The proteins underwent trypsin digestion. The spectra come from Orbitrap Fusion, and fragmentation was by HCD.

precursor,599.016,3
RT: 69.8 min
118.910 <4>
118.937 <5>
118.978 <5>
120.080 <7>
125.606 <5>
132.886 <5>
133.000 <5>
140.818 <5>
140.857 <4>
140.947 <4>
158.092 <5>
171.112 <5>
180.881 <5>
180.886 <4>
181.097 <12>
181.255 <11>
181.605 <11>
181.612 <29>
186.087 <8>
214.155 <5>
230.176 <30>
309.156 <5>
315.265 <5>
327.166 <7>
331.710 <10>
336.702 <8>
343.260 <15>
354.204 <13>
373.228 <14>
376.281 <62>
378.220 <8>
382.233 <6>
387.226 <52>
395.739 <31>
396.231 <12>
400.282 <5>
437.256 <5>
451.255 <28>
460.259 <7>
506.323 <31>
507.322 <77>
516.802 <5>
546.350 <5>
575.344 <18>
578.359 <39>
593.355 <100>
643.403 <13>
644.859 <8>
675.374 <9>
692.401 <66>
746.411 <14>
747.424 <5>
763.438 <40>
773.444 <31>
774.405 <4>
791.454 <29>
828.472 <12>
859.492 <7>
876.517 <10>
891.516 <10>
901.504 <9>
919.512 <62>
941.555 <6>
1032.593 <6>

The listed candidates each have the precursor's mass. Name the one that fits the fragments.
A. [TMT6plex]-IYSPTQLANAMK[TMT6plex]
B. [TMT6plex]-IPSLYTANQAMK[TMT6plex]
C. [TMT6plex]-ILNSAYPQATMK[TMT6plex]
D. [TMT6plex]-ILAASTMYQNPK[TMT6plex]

(A)

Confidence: almost certain
Assigned peaks: 376.281 -> y1 | 507.322 -> y2 | 578.359 -> y3 | 692.401 -> y4 | 763.438 -> y5 | 876.517 -> y6 | 343.260 -> b1 | 506.323 -> b2 | 593.355 -> b3 | 791.454 -> b5 | 919.512 -> b6 | 1032.593 -> b7 | 675.374 -> y4-NH3 | 746.411 -> y5-NH3 | 859.492 -> y6-NH3 | 575.344 -> b3-H2O | 773.444 -> b5-H2O | 901.504 -> b6-H2O | 315.265 -> a1 | 891.516 -> a6 | 186.087 -> internal AN